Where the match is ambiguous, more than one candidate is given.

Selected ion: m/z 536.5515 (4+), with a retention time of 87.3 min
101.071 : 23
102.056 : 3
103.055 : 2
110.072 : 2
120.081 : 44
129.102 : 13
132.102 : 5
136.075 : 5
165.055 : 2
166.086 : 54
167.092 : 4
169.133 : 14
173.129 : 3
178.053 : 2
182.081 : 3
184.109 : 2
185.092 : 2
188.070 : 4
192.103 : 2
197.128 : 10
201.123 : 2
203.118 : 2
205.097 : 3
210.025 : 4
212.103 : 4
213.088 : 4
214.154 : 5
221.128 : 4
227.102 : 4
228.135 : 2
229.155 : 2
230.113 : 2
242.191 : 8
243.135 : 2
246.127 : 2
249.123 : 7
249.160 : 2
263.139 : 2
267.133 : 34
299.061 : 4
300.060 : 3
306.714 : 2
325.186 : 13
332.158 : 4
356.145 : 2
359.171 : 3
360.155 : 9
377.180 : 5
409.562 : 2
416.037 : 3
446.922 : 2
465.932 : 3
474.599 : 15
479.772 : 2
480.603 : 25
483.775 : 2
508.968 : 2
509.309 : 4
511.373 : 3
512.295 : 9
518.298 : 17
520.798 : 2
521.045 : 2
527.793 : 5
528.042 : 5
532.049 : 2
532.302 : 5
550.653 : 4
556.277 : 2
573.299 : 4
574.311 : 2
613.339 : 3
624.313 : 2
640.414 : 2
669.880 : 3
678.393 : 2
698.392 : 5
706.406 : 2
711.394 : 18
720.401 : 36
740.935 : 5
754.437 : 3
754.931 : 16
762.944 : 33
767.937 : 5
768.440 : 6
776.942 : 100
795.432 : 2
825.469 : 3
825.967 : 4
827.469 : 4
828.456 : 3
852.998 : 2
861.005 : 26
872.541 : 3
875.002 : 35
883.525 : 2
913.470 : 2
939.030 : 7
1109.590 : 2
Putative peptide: RKLLEGEENRITIPVQTF [0.99]
Calculated mass: 2142.1797 Da; Mass error: -1.3 ppm; Intensity explained: 63%; Protein: Glial fibrillary acidic protein (GFAP, P14136); Position in protein: 367-384; Protein's organism: Homo sapiens; Precursor neutral mass: 2142.177 Da; Order taken from the database: R1-L4, G6-R10
Marked peaks: 776.942 -> b13^2 | 166.086 -> y1 | 120.081 -> immonium F | 720.401 -> b12^2 | 875.002 -> b15^2 | 267.133 -> y2 | 480.603 -> b12^3 | 101.071 -> immonium Q | 711.394 -> b12-18^2 | 518.298 -> b13^3 | 169.133 -> internal-PV-28 | 325.186 -> internal-PVQ | 197.128 -> internal-PV | 249.123 -> y2-18 | 939.030 -> b16^2 | 768.440 -> b13-18^2+i | 532.302 -> precursor-18^4+i | 767.937 -> b13-18^2 | 377.180 -> y3-18 | 212.103 -> internal-QT-18 | 550.653 -> b14^3 | 825.967 -> b14^2+i | 573.299 -> y5-18 | 102.056 -> immonium E | 825.469 -> b14^2 | 613.339 -> b10^2 | 511.373 -> b4 | 669.880 -> b11^2 | 640.414 -> b5 | 532.049 -> precursor-18^4 | 230.113 -> internal-QT | 446.922 -> b11^3 | 228.135 -> internal-VQ | 243.135 -> internal-LE

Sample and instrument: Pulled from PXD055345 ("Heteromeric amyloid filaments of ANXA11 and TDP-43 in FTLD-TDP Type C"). The sample originates from Homo sapiens. Experimental condition: material: prefrontal cortex, sarkosyl-insoluble filament extract; clinical group: FTLD-TDP type C; extract: sarkosyl-insoluble, chymotrypsin digest; fraction: 1. The protease used was chymotrypsin. Mass spectrometer Q Exactive Plus, fragmentation HCD.